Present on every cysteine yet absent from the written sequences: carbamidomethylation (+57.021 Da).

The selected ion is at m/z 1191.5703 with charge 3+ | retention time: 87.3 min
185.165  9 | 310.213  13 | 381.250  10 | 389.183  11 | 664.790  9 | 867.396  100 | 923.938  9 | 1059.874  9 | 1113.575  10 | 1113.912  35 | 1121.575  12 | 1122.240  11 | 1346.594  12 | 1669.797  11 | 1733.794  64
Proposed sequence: NEAAM(ox)PTADAGSTLPVIAIPGIM(ox)EDELEQTGAEAK [0.60]
Neutral mass: 3571.689 Da
Marked peaks: y16 = 1733.794, y16^2 = 867.396, y17^2 = 923.938, b14 = 1346.594, y16-64 = 1669.797, LPV internal = 310.213, PVIA internal = 381.250

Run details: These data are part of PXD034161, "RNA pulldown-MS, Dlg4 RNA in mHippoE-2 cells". Species: Mus musculus. Recorded for this sample: strain: mHippoE-2; material: hippocampal cell line lysate; extract: RNA pulldown, streptavidin-agarose, biotin elution. Proteolytic enzyme: trypsin. The mass spectrometer was Q Exactive HF.